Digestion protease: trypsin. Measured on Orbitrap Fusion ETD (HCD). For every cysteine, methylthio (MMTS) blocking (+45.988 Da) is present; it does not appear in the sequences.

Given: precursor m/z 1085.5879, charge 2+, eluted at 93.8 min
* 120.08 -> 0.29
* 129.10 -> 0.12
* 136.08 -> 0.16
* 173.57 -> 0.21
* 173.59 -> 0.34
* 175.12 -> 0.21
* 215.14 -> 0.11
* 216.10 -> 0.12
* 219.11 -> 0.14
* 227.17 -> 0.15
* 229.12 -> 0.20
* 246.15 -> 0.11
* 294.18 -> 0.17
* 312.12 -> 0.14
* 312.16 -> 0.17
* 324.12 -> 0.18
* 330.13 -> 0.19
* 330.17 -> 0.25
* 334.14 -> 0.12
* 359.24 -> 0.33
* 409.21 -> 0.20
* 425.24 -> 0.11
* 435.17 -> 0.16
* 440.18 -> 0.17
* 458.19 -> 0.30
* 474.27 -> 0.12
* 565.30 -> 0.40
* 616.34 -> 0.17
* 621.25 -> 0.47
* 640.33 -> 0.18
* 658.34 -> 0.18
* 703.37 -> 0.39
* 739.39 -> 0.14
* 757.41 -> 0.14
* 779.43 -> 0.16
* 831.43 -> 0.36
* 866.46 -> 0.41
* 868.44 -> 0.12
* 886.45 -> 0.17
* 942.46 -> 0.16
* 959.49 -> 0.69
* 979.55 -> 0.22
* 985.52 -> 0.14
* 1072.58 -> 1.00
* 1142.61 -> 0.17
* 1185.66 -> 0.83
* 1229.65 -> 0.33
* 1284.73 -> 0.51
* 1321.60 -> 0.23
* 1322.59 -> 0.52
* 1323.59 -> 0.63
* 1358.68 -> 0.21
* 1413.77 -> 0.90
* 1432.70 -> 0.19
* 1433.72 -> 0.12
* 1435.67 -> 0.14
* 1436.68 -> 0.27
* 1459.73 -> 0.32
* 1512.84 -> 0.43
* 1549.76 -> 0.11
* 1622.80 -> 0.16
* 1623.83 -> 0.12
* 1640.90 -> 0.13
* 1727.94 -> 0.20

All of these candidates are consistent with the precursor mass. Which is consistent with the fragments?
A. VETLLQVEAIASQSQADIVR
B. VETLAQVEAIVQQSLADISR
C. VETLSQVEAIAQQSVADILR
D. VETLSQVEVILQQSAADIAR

Choice D, VETLSQVEVILQQSAADIAR. The b and y ions that match come to 4 for A, 4 for B, 11 for C and 21 for D.

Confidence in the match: near certain
Assigned peaks: 175.12 [y(1)] | 215.14 [internal-TL] | 216.10 [internal-SQ] | 227.17 [internal-IL] | 229.12 [b(2)] | 246.15 [y(2)] | 312.16 [b(3)-H2O] | 330.17 [b(3)] | 359.24 [y(3)] | 425.24 [b(4)-H2O] | 474.27 [y(4)] | 616.34 [y(6)] | 640.33 [b(6)-H2O] | 658.34 [b(6)] | 703.37 [y(7)] | 739.39 [b(7)-H2O] | 757.41 [b(7)] | 831.43 [y(8)] | 868.44 [b(8)-H2O] | 886.45 [b(8)] | 942.46 [y(9)-NH3] | 959.49 [y(9)] | 985.52 [b(9)] | 1072.58 [y(10)] | 1185.66 [y(11)] | 1284.73 [y(12)] | 1413.77 [y(13)] | 1512.84 [y(14)] | 1640.90 [y(15)] | 1727.94 [y(16)]